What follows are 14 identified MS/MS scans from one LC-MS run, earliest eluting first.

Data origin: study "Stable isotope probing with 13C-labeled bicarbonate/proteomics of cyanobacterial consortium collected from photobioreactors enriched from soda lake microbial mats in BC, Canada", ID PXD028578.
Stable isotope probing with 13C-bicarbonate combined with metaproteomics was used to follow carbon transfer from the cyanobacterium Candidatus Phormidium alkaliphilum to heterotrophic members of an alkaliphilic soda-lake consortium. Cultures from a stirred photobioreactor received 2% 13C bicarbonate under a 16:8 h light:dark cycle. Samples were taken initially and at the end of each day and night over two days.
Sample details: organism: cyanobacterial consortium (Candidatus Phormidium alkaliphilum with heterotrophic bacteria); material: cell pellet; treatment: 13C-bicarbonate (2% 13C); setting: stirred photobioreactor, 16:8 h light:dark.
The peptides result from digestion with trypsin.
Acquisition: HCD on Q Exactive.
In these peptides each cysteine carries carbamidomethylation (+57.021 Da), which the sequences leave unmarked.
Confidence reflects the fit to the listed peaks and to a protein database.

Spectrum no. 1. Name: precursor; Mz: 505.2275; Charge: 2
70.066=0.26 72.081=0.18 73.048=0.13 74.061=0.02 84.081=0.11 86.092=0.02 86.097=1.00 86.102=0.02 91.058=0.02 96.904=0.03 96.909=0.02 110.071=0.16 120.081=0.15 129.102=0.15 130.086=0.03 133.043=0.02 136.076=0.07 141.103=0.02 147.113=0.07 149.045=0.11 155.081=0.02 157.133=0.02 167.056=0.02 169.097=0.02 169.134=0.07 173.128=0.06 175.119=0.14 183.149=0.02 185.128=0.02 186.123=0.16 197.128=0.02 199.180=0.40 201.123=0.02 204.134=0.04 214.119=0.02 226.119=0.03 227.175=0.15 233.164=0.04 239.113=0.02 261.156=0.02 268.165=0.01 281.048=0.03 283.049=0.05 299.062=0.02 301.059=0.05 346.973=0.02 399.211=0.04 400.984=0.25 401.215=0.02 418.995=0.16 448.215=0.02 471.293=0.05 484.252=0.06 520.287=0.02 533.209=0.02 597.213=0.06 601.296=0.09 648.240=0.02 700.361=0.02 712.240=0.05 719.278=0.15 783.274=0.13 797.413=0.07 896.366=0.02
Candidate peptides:
1. ILADCM[Oxidation]DR - near certain
Precursor error: +3.6 ppm
Bonds covered: 5 of 7
Observed mass: 1008.440 Da
Peak labels: 86.097 Imm-L/I | 133.043 Imm-C(cam) | 175.119 y1 | 199.180 a2 | 227.175 b2 | 597.213 y4 | 648.240 y5-64 | 712.240 y5 | 719.278 y6-64 | 783.274 y6 | 896.366 y7

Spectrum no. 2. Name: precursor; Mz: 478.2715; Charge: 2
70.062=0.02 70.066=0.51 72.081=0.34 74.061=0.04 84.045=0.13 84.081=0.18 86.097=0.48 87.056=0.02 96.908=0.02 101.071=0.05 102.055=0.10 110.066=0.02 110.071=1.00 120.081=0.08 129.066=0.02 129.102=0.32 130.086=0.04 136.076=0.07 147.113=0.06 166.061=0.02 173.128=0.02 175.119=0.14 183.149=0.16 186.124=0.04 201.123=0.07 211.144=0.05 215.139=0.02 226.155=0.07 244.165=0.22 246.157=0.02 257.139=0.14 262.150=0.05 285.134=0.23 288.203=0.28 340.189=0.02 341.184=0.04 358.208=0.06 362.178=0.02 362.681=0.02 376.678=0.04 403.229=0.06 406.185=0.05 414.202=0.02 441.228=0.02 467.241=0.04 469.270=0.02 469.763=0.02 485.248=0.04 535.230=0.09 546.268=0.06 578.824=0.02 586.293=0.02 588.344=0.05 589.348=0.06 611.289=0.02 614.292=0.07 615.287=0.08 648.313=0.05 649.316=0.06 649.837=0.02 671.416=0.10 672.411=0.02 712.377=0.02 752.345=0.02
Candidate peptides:
1. HFTVINPK - near certain
Precursor error: -0.3 ppm
Bonds covered: 5 of 7
Observed mass: 954.528 Da
Peak labels: 70.066 Imm-P | 72.081 Imm-V | 74.061 Imm-T | 84.081 Imm-K-17 | 86.097 Imm-L/I | 87.056 Imm-N | 110.071 Imm-H | 120.081 Imm-F | 129.102 y1-18 | 130.086 y1-17 | 147.113 y1 | 173.128 TV-28 internal | 201.123 TV internal | 226.155 y2-18 | 244.165 y2 | 257.139 a2 | 285.134 b2 | 341.184 y3-17 | 358.208 y3 | 467.241 b4-18 | 469.270 parent-18^2 | 485.248 b4 | 712.377 b6

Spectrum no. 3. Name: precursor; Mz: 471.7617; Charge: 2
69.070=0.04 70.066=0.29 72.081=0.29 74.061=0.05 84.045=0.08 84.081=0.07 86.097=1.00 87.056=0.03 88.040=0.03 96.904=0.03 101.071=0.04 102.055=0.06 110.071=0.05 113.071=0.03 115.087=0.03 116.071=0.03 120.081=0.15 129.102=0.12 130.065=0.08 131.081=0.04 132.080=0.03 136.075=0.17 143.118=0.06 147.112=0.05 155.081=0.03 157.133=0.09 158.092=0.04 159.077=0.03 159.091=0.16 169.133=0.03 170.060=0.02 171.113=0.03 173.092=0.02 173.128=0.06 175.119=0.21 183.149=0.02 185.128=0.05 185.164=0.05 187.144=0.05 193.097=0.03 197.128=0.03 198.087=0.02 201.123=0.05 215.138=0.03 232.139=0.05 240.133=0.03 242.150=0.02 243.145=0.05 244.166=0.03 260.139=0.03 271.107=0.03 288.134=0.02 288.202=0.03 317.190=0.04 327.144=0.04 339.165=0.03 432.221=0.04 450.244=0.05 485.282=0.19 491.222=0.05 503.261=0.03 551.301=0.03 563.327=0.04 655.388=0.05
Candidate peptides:
1. WTGIPVNR - very likely
Precursor error: +0.6 ppm
Bonds covered: 3 of 7
Observed mass: 941.509 Da
Peak labels: 70.066 Imm-P | 72.081 Imm-V | 74.061 Imm-T | 86.097 Imm-L/I | 87.056 Imm-N | 131.081 TG-28 internal | 143.118 GI-28 internal | 158.092 y1-17 | 159.077 TG internal | 159.091 Imm-W | 169.133 PV-28 internal | 171.113 GI internal | 175.119 y1 | 197.128 PV internal | 243.145 y4^2 | 260.139 a2 | 288.134 b2 | 327.144 b3-18 | 485.282 y4 | 655.388 y6

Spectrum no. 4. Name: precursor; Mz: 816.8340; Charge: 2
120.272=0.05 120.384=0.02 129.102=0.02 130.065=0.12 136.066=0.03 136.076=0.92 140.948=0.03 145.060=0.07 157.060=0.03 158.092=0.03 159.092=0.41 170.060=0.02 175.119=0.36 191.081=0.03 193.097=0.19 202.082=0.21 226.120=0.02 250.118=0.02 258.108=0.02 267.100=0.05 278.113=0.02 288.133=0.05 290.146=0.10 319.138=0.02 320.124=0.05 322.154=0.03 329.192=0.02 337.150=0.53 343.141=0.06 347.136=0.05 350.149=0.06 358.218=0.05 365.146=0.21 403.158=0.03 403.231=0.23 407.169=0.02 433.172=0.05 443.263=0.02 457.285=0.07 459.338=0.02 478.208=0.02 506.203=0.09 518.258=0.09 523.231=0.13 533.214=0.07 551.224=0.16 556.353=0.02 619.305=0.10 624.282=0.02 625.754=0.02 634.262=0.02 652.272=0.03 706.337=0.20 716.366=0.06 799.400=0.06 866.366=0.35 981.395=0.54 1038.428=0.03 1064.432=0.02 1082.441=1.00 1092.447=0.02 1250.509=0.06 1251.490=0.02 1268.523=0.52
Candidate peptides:
1. SGGYWTDCSTDLDR - near certain
Precursor error: +0.8 ppm
Bonds covered: 12 of 13
Observed mass: 1631.653 Da
Peak labels: 136.076 Imm-Y | 145.060 b2 | 158.092 y1-17 | 159.092 Imm-W | 175.119 y1 | 202.082 b3 | 278.113 GGY internal | 288.133 WT internal | 290.146 y2 | 322.154 YW-28 internal | 337.150 a4 | 347.136 b4-18 | 350.149 YW internal | 365.146 b4 | 403.158 WTD internal | 403.231 y3 | 407.169 GYW internal | 518.258 y4 | 523.231 a5 | 533.214 b5-18 | 551.224 b5 | 619.305 y5 | 624.282 a6 | 625.754 y10-18^2 | 634.262 b6-18 | 652.272 b6 | 706.337 y6 | 866.366 y7 | 981.395 y8 | 1064.432 y9-18 | 1082.441 y9 | 1250.509 y10-18 | 1251.490 y10-17 | 1268.523 y10

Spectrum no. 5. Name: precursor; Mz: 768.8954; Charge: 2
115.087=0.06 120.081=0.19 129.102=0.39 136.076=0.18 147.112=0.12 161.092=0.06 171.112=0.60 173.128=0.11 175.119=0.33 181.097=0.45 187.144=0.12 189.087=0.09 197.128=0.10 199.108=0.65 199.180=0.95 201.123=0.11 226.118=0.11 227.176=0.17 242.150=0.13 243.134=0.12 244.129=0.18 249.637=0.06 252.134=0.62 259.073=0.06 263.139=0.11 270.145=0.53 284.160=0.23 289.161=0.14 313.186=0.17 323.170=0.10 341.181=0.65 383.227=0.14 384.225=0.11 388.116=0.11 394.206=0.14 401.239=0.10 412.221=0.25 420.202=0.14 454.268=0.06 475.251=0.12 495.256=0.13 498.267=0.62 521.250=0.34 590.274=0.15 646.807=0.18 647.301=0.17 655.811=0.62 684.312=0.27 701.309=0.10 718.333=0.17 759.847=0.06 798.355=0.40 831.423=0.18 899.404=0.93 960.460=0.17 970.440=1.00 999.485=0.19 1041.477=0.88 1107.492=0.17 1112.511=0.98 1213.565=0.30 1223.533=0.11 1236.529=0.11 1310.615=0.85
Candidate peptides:
1. IIPTAAATNYTMNR - near certain
Precursor error: -0.2 ppm
Bonds covered: 12 of 13
Observed mass: 1535.776 Da
Peak labels: 136.076 Imm-Y | 171.112 PT-28 internal | 175.119 y1 | 181.097 PT-18 internal | 199.108 PT internal | 199.180 a2 | 226.118 TAA-18 internal | 227.176 b2 | 244.129 TAA internal | 252.134 PTA-18 internal | 270.145 PTA internal | 289.161 y2 | 341.181 PTAA internal | 383.227 IPTA internal | 412.221 PTAAA internal | 420.202 y3 | 521.250 y4 | 646.807 y12-18^2 | 647.301 y12-17^2 | 655.811 y12^2 | 684.312 y5 | 798.355 y6 | 899.404 y7 | 970.440 y8 | 1041.477 y9 | 1112.511 y10 | 1213.565 y11 | 1310.615 y12

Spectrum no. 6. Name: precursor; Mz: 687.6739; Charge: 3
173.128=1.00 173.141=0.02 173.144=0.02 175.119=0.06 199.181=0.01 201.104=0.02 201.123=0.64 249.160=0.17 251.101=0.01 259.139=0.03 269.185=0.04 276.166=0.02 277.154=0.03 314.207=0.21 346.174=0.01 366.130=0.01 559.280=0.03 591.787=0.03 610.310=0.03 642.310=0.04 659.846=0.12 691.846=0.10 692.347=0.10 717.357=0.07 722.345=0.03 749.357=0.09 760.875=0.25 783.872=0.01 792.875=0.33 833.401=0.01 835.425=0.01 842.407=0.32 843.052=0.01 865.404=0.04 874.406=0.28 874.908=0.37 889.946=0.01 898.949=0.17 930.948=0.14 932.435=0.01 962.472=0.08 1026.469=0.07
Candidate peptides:
1. SLLYSDITRPGGNM[Oxidation]YTTR - very likely
Precursor error: +0.1 ppm
Bonds covered: 7 of 17
Observed mass: 2060.000 Da
Peak labels: 173.128 a2 | 175.119 y1 | 201.123 b2 | 249.160 LY-28 internal | 251.101 YS internal | 259.139 y2-17 | 276.166 y2 | 277.154 LY internal | 314.207 b3 | 366.130 YSD internal | 659.846 y12-64^2 | 691.846 y12^2 | 692.347 y12^2 13C | 717.357 y13-64^2 | 749.357 y13^2 | 760.875 y14-64^2 | 783.872 y14-18^2 | 792.875 y14^2 | 842.407 y15-64^2 | 865.404 y15-18^2 | 874.406 y15^2 | 874.908 y15^2 13C | 898.949 y16-64^2 | 930.948 y16^2

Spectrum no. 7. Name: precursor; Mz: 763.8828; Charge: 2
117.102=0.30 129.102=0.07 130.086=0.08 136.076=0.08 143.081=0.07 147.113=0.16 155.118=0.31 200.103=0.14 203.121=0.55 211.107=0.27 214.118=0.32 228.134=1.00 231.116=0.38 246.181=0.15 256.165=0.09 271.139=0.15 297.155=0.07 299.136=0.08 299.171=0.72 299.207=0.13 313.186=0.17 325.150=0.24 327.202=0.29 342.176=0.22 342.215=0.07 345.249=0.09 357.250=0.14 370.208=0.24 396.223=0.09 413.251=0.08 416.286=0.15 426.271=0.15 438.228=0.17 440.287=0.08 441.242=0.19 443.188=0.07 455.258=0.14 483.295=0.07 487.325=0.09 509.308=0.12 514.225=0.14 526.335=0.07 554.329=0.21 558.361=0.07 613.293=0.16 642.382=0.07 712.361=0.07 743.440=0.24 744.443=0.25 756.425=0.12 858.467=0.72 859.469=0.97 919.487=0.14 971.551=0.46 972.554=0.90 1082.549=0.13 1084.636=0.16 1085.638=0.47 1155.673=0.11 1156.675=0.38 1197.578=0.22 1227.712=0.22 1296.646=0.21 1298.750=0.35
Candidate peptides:
1. VMVDYYNSPTPLK - near certain
Precursor error: +1.6 ppm
Bonds covered: 8 of 12
Observed mass: 1525.751 Da
Peak labels: 129.102 y1-18 | 130.086 y1-17 | 136.076 Imm-Y | 147.113 y1 | 203.121 a2 | 231.116 b2 | 357.250 y3 | 440.287 y4-18 | 642.382 y6 | 756.425 y7 | 919.487 y8 | 1082.549 y9 | 1197.578 y10 | 1296.646 y11
Probably co-isolated: VQAAALINGQAAAVVK [z=2] - 228.134 b2 | 246.181 y2 | 299.171 b3 | 345.249 y3 | 370.208 b4 | 416.286 y4 | 441.242 b5 | 487.325 y5 | 554.329 b6 | 558.361 y6 | 743.440 y8

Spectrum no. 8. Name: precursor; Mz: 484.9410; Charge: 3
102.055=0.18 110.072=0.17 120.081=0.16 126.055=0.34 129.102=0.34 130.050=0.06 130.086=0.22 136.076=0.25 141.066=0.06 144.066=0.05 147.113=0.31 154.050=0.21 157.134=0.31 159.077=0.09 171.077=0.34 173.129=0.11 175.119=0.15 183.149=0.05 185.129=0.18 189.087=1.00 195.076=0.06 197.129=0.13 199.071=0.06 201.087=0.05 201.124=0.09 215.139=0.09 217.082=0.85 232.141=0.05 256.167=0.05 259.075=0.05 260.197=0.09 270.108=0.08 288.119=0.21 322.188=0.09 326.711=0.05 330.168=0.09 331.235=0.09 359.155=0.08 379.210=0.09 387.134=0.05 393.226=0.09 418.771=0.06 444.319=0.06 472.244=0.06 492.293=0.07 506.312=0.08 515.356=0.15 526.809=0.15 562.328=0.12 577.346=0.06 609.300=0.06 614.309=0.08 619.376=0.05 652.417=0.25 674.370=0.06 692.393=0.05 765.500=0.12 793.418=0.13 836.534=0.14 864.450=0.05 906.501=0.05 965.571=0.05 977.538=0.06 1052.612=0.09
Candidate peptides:
1. SELASEAIHALALK - near certain
Precursor error: +1.9 ppm
Bonds covered: 12 of 13
Observed mass: 1451.801 Da
Peak labels: 102.055 Imm-E | 110.072 Imm-H | 129.102 y1-18 | 130.086 y1-17 | 141.066 AS-18 internal | 147.113 y1 | 157.134 LA-28 internal | 159.077 AS internal | 185.129 LA internal | 189.087 a2 | 199.071 b2-18 | 201.087 EA internal | 217.082 b2 | 256.167 ALA internal | 260.197 y2 | 270.108 ASE-18 internal | 288.119 ASE internal | 322.188 AIH internal | 326.711 y6^2 | 330.168 b3 | 331.235 y3 | 359.155 ASEA internal | 393.226 AIHA internal | 418.771 y8^2 | 444.319 y4 | 515.356 y5 | 526.809 y10^2 | 562.328 y11^2 | 652.417 y6 | 765.500 y7 | 836.534 y8 | 965.571 y9 | 1052.612 y10

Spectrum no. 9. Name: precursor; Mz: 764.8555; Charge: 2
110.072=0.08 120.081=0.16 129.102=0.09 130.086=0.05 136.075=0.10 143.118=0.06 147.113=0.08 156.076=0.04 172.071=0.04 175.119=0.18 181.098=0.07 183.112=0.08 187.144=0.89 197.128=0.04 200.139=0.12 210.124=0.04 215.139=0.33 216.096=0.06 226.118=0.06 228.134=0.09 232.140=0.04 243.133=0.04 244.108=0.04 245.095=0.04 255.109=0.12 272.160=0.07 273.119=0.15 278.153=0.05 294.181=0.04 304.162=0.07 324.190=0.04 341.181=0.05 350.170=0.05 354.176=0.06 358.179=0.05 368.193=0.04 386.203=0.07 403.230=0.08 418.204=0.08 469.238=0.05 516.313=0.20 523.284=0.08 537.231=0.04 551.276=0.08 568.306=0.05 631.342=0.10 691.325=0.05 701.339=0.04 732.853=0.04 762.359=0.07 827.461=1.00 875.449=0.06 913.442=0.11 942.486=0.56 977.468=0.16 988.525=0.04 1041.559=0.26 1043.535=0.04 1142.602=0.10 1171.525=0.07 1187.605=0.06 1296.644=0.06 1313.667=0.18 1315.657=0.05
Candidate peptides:
1. M[Oxidation]PLEEPYFEVMK - very likely
Precursor error: -1.6 ppm
Bonds covered: 5 of 11
Observed mass: 1527.696 Da
Peak labels: 120.081 Imm-F | 129.102 y1-18 | 130.086 y1-17 | 136.075 Imm-Y | 147.113 y1 | 181.098 b2-64 | 245.095 b2 | 278.153 y2 | 294.181 b3-64 | 358.179 b3 | 732.853 parent-64^2 | 913.442 y7 | 1171.525 y9
Probably co-isolated: TLGNTVDPVDLVER [z=2] - 175.119 y1 | 215.139 b2 | 272.160 b3 | 304.162 y2 | 386.203 b4 | 403.230 y3 | 516.313 y4 | 631.342 y5 | 701.339 b7 | 827.461 y7 | 942.486 y8 | 1041.559 y9 | 1142.602 y10 | 1313.667 y12

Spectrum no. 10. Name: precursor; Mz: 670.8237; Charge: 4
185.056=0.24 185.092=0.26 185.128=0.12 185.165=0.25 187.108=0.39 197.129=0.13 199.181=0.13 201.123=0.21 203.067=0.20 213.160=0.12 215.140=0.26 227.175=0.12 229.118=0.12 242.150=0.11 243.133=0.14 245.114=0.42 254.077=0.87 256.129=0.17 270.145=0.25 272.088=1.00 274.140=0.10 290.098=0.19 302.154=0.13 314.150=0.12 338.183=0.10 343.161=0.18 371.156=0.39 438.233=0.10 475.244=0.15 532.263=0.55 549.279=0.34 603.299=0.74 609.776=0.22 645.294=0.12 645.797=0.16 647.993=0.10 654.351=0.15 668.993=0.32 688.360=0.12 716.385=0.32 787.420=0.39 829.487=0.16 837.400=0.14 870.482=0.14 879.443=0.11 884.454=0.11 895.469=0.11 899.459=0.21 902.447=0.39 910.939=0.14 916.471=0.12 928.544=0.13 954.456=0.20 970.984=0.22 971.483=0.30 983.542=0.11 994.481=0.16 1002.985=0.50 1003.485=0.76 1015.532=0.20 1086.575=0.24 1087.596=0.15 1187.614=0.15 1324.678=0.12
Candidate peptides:
1. DSSVSSLPSFTTM[Oxidation]HTALDALAGHYR - near certain
Precursor error: +2.2 ppm
Bonds covered: 17 of 24
Observed mass: 2679.266 Da
Peak labels: 185.056 b2-18 | 185.092 PS internal | 185.128 AL internal | 187.108 SV internal | 201.123 SL internal | 203.067 b2 | 229.118 LD internal | 242.150 LAG internal | 256.129 SSV-18 internal | 272.088 b3-18 | 274.140 SSV internal | 290.098 b3 | 302.154 y5^2 | 338.183 y2 | 371.156 b4-18 | 475.244 y3 | 532.263 y4 | 603.299 y5 | 668.993 y18^3 | 716.385 y6 | 787.420 y7 | 837.400 y15^2 | 902.447 y8 | 910.939 y16^2 | 954.456 y17^2 | 970.984 y18-64^2 | 971.483 y18-64^2 13C | 994.481 y18-17^2 | 1002.985 y18^2 | 1003.485 y18^2 13C | 1015.532 y9 | 1086.575 y10 | 1187.614 y11 | 1324.678 y12

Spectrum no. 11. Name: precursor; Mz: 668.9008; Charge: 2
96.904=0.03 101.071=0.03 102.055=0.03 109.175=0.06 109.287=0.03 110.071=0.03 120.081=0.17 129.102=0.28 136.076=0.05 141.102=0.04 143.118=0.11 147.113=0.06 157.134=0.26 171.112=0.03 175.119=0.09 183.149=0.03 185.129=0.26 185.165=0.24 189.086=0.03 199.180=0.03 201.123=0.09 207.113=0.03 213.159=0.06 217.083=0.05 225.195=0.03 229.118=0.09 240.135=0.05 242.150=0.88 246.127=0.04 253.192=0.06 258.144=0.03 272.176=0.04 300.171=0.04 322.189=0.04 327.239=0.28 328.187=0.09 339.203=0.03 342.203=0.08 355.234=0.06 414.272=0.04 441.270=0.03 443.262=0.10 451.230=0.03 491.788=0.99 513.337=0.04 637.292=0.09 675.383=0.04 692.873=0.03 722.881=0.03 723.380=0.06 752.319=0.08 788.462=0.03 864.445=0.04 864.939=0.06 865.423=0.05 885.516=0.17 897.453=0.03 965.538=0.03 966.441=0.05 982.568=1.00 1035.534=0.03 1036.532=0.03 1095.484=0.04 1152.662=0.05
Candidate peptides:
1. ALGLPPLNTTLAR - near certain
Precursor error: -0.3 ppm
Bonds covered: 7 of 12
Observed mass: 1335.787 Da
Peak labels: 143.118 LG-28 internal | 157.134 a2 | 171.112 LG internal | 175.119 y1 | 185.129 b2 | 242.150 b3 | 327.239 a4 | 355.234 b4 | 443.262 y8^2 | 491.788 y9^2 | 675.383 y6 | 788.462 y7 | 885.516 y8 | 965.538 y9-17 | 982.568 y9
Probably co-isolated: LVDLLVEKETIDGEEFR [z=3] - 213.159 b2 | 322.189 y2 | 328.187 b3 | 441.270 b4 | 451.230 y3 | 637.292 y5 | 752.319 y6

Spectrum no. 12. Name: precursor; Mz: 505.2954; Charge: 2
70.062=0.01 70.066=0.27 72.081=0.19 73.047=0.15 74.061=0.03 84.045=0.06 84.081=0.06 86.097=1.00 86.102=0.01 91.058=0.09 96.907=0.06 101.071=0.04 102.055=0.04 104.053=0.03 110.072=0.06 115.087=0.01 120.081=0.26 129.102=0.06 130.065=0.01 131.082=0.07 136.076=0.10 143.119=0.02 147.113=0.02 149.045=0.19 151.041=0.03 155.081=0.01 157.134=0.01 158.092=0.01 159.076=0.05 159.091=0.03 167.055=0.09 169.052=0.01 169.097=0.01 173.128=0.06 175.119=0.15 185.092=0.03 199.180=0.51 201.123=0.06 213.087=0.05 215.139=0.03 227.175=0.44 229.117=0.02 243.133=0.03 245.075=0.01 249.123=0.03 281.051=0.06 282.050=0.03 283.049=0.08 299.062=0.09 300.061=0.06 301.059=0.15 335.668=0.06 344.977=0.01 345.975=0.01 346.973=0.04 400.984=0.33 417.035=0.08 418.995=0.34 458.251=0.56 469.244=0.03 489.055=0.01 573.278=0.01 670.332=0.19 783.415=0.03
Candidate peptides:
1. LLLPDPWR - very likely
Precursor error: +0.6 ppm
Bonds covered: 5 of 7
Observed mass: 1008.576 Da
Peak labels: 70.066 Imm-P | 86.097 Imm-L/I | 158.092 y1-17 | 159.091 Imm-W | 175.119 y1 | 185.092 PD-28 internal | 199.180 a2 | 213.087 PD internal | 227.175 b2 | 335.668 y5^2 | 458.251 y3 | 573.278 y4 | 670.332 y5 | 783.415 y6

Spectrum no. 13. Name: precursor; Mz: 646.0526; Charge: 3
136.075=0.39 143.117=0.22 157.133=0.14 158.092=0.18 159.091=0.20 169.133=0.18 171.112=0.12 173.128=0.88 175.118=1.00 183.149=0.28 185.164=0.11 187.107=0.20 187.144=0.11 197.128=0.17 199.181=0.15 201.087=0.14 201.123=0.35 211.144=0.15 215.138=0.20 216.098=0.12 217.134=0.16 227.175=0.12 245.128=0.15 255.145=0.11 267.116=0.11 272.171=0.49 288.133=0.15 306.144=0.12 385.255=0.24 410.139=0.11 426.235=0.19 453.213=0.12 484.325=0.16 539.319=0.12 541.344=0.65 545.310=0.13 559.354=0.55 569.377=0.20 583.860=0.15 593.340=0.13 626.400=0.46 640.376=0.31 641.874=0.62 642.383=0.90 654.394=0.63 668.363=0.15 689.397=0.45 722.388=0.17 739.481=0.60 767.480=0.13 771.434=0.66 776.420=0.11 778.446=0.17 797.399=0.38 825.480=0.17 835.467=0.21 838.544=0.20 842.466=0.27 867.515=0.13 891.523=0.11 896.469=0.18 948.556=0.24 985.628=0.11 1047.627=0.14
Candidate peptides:
1. RGVLLDLLERPDLGTLR - very likely
Precursor error: +4.9 ppm
Bonds covered: 5 of 16
Observed mass: 1935.136 Da
Peak labels: 158.092 y1-17 | 175.118 y1 | 541.344 y5-18 | 559.354 y5 | 626.400 a6 | 640.376 parent-17^3 | 641.874 y11^2 | 654.394 b6 | 689.397 b12^2 | 739.481 a7 | 767.480 b7 | 771.434 y7

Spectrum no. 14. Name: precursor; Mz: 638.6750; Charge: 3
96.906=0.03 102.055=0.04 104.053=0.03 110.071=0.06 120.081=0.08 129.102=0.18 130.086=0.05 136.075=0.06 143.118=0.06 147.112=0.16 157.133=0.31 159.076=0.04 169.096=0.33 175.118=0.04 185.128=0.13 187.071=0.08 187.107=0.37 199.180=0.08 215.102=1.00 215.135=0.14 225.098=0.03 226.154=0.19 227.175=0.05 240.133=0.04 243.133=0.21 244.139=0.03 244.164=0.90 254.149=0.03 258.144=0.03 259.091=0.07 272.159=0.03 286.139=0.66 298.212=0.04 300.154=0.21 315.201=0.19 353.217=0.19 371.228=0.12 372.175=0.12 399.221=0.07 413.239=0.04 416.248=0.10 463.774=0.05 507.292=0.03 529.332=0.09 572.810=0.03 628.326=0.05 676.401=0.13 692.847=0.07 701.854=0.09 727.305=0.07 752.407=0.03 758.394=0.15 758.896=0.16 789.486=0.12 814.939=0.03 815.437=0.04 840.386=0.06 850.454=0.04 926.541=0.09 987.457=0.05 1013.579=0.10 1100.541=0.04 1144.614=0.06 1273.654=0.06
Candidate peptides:
1. VDAILEEMSHLFLTAPK - near certain
Precursor error: +3.3 ppm
Bonds covered: 15 of 16
Observed mass: 1913.003 Da
Peak labels: 102.055 Imm-E | 104.053 Imm-M | 110.071 Imm-H | 120.081 Imm-F | 129.102 y1-18 | 130.086 y1-17 | 147.112 y1 | 157.133 AI-28 internal | 159.076 DA-28 internal | 169.096 AP internal | 185.128 AI internal | 187.071 DA internal | 187.107 a2 | 199.180 IL-28 internal | 215.102 b2 | 225.098 SH internal | 226.154 y2-18 | 227.175 IL internal | 243.133 LE internal | 244.164 y2 | 258.144 a3 | 259.091 EE internal | 286.139 b3 | 298.212 AIL internal | 300.154 DAI internal | 315.201 y3 | 371.228 a4 | 372.175 LEE internal | 399.221 b4 | 413.239 DAIL internal | 416.248 y4 | 463.774 y8^2 | 507.292 y9^2 | 529.332 y5 | 572.810 y10^2 | 628.326 y11-18^2 | 676.401 y6 | 692.847 y12-18^2 | 701.854 y12^2 | 758.394 y13^2 | 758.896 y13^2 13C | 789.486 y7 | 814.939 y14^2 | 815.437 y14^2 13C | 850.454 y15^2 | 926.541 y8 | 1013.579 y9 | 1144.614 y10 | 1273.654 y11